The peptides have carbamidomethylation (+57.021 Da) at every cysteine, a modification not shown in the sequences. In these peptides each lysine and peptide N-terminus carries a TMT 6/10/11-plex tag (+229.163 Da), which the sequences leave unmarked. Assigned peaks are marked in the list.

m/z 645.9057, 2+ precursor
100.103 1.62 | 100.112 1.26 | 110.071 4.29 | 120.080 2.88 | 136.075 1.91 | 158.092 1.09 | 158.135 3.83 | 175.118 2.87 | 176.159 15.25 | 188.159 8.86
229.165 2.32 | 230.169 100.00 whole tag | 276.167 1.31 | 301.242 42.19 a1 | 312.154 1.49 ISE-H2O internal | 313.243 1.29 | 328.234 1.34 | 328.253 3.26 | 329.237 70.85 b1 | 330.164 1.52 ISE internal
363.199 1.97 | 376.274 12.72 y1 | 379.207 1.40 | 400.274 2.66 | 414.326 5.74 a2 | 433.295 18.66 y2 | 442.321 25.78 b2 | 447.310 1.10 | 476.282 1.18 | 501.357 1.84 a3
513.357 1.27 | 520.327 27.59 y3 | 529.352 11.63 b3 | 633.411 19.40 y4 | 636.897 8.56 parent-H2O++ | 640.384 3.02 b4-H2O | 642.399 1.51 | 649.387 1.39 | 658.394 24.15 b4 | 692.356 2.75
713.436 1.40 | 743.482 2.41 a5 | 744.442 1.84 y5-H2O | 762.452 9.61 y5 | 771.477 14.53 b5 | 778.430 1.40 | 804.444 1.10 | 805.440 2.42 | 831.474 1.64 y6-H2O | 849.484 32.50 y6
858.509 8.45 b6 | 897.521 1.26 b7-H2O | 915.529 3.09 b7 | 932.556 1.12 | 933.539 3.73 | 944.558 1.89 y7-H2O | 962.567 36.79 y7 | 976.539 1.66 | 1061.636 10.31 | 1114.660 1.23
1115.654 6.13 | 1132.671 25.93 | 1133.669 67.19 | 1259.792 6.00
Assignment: VISELSGK (0.99)
Elemental formula: C52[13C]8H105N11[15N]2O17; Monoisotopic mass: 1289.7960 Da; Error: +0.6 ppm; Matched intensity: 71%; Backbone bonds with an ion: 7 of 7; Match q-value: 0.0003; Taxon: Nematostella vectensis; Order taken from the database: none

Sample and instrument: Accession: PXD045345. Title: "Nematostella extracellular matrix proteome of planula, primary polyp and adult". This one is from Nematostella vectensis. The study defines the extracellular matrix proteome (matrisome) of the sea anemone Nematostella vectensis and how it changes across life stages. Decellularized mesoglea from planula larvae (3 dpf), primary polyps (10 dpf) and adults was analysed in biological triplicates by TMT9plex quantitative proteomics with high pH fractionation. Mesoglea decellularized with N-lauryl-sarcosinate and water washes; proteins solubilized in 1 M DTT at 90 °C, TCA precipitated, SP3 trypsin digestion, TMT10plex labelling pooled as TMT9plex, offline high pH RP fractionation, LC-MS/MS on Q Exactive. The sample: material: decellularized mesoglea (extracellular matrix). Peptides were produced with trypsin as the protease. Data acquired on Q Exactive.